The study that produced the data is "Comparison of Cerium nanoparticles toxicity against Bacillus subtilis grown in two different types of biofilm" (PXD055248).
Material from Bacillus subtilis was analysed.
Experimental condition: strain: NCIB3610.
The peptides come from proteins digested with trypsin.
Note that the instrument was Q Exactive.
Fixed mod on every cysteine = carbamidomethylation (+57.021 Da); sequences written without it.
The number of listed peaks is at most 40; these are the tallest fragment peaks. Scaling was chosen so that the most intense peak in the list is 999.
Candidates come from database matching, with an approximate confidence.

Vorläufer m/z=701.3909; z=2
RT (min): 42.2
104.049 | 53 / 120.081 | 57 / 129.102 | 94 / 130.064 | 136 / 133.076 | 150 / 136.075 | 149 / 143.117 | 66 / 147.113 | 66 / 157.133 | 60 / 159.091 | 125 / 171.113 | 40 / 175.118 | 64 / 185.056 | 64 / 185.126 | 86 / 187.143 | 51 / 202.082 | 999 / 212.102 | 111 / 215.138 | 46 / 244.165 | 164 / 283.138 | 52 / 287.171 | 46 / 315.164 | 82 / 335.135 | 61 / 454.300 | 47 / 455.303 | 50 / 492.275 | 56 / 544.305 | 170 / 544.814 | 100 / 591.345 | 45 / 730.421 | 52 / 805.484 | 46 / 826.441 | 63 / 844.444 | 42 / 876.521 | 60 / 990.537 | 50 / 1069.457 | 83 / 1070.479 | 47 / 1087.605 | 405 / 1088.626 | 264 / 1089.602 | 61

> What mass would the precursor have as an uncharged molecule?
1400.767 Da = 2 × (m/z − 1.00728).

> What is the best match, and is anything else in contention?
SNIPNATLVTFPK
Certainty: confident

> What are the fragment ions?
y1 147.113, y2 244.165, y4 492.275, y5 591.345, y7 805.484, y8 876.521, y10 1087.605, y10 2+ 544.305, b2 202.082, b3 315.164, y1-H2O 129.102, b2-NH3 185.056, a3 287.171, internal-TL-CO 187.143, internal-PN 212.102, internal-TL 215.138, internal-PNA 283.138, Imm-F 120.081

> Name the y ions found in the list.
y1, y2, y4, y5, y7, y8 and y10.

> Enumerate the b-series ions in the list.
b2 and b3.